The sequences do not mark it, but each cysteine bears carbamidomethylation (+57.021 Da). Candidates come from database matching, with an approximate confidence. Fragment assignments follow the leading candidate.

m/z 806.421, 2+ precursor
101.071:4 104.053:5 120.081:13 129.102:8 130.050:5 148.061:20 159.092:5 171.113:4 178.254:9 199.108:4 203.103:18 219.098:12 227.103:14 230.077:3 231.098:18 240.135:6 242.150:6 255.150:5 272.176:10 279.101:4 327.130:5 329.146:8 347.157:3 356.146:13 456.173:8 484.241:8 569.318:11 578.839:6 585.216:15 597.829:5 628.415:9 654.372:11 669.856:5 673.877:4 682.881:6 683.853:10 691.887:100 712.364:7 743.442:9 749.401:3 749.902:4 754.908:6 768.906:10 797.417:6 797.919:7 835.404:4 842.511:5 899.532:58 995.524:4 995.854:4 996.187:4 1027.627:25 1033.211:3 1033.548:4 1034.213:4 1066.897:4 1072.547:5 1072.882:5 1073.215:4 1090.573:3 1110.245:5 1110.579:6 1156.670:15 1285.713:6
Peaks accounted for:
y6	628.415
y7 +D	743.442
y8 +V	842.511
y9 +G	899.532
y10 +K	1027.627
y11 +E	1156.670
y11(2+)	578.839
y12 +E	1285.713
y13(2+) +P	691.887
y14(2+) +D	749.401
b3 +GGD	230.077
b4 +P	327.130
b5 +E	456.173
b6 +E	585.216
b13(2+)	683.853
b14(2+) +G	712.364
b15(2+) +L	768.906
y2-H2O	171.113
y13-H2O(2+)	682.881
precursor-H2O(2+)	797.417
int PE-CO	199.108
int PE	227.103
int PEE	356.146
int PEEK	484.241
y14(2+) iso1	749.902
precursor-H2O(2+) iso1	797.919
Putative IDs: {"GGDPEEKGVDRLLGLG": "99%"}
Chemical formula: C68H114N20O25
Monoisotopic mass: 1610.8264 Da
Intensity explained: 58%
Cleavages seen: 12 of 15
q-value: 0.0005
Species: Homo sapiens

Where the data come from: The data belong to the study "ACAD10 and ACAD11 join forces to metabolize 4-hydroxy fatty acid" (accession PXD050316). The origin of the sample is Homo sapiens. Recorded for this sample: material: cell lysate affinity pull-down; extract: anti-HA pull-down. Proteins were digested with Glu-C. Instrument = Orbitrap Fusion Lumos; fragmentation = HCD.